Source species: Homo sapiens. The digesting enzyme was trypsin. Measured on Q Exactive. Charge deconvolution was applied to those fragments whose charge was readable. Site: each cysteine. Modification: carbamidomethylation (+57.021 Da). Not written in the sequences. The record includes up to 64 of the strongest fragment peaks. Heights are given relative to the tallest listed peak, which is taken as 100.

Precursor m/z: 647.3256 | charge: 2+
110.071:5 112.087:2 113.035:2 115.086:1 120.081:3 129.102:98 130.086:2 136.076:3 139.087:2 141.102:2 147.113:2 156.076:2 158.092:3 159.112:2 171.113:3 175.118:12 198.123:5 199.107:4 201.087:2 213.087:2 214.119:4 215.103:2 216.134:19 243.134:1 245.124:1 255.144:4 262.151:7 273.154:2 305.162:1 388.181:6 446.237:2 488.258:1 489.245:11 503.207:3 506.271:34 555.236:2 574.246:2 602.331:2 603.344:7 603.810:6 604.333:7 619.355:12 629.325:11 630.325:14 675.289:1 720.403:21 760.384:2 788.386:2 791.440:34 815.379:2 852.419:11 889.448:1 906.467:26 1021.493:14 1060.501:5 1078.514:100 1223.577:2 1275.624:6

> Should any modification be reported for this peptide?
None to report.

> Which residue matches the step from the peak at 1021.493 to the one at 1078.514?
The gap amounts to 57.021; the matching residue is glycine (G) at residue mass 57.021.

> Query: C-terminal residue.
Arginine, written R.

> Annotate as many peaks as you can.
175.118 = y1, 506.271 = y4, 619.355 = y5, 720.403 = y6, 791.440 = y7, 906.467 = y8, 1021.493 = y9, 1078.514 = y10, 603.810 = y11^2, 216.134 = b2, 273.154 = b3, 388.181 = b4, 503.207 = b5, 574.246 = b6, 675.289 = b7, 158.092 = y1-NH3, 305.162 = y2-NH3, 488.258 = y4-H2O, 489.245 = y4-NH3, 602.331 = y5-NH3, 1060.501 = y10-H2O, 198.123 = b2-H2O, 199.107 = b2-NH3, 255.144 = b3-H2O, 112.087 = immonium R-NH3, 120.081 = immonium F

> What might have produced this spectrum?
  SKGDDATLPSFR (prob. 0.99)

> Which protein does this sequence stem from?
Rho GTPase-activating protein 18 (ARHGAP18, Q8N392), residues 254 to 265.

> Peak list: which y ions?
y1, y4, y5, y6, y7, y8, y9, y10 and y11.

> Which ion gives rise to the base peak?
That peak, m/z 1078.514, is y10: the last 10 residues (GDDATLPSFR), charge 1+.